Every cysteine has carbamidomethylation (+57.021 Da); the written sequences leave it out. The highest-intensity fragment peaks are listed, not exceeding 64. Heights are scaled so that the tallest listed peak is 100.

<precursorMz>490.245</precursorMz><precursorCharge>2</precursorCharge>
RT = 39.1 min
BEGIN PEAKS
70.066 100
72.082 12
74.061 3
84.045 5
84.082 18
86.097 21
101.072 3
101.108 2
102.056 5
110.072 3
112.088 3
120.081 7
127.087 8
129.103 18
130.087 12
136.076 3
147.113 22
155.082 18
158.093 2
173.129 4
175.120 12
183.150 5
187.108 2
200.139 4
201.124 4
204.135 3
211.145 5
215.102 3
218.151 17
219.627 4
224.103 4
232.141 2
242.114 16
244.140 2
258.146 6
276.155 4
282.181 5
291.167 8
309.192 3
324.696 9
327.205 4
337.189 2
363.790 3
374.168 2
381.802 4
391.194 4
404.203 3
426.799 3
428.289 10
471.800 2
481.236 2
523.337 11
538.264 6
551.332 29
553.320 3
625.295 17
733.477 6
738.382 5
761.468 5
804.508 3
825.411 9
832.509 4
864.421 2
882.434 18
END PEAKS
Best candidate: PGSLSFSER, high
Calculated mass: 978.4771 Da; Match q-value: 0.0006; Protein: Runt-related transcription factor 1 (RUNX1, Q01196); Location: 189-197; Taxon: Homo sapiens; Precursor neutral mass: 978.475 Da
Fragment assignments:
BEGIN PEAKS
70.066 100 = P immonium
72.082 12 = unknown
74.061 3 = unknown
84.045 5 = E-H2O immonium
84.082 18 = unknown
86.097 21 = L/I immonium
101.072 3 = unknown
101.108 2 = unknown
102.056 5 = E immonium
110.072 3 = unknown
112.088 3 = R-NH3 immonium
120.081 7 = F immonium
127.087 8 = a2
129.103 18 = unknown
130.087 12 = unknown
136.076 3 = unknown
147.113 22 = unknown
155.082 18 = b2
158.093 2 = y1-NH3
173.129 4 = internal SL-CO
175.120 12 = y1
183.150 5 = unknown
187.108 2 = unknown
200.139 4 = unknown
201.124 4 = internal SL
204.135 3 = unknown
211.145 5 = unknown
215.102 3 = unknown
218.151 17 = unknown
219.627 4 = unknown
224.103 4 = b3-H2O
232.141 2 = unknown
242.114 16 = b3
244.140 2 = unknown
258.146 6 = internal GSL
276.155 4 = unknown
282.181 5 = unknown
291.167 8 = unknown
309.192 3 = unknown
324.696 9 = unknown
327.205 4 = unknown
337.189 2 = b4-H2O
363.790 3 = unknown
374.168 2 = y3-NH3
381.802 4 = unknown
391.194 4 = y3
404.203 3 = y7-H2O^2
426.799 3 = unknown
428.289 10 = unknown
471.800 2 = unknown
481.236 2 = unknown
523.337 11 = unknown
538.264 6 = y4
551.332 29 = unknown
553.320 3 = unknown
625.295 17 = y5
733.477 6 = unknown
738.382 5 = y6
761.468 5 = unknown
804.508 3 = unknown
825.411 9 = y7
832.509 4 = unknown
864.421 2 = y8-H2O
882.434 18 = y8
END PEAKS

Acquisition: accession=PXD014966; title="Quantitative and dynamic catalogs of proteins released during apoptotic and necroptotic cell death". Sample source (organism): Homo sapiens. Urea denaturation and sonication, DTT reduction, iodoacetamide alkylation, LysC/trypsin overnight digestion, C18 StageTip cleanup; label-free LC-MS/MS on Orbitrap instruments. Conditions of this sample: time: 7 h; method: label-free. Proteins were cut into peptides with trypsin. Fragmentation technique: HCD.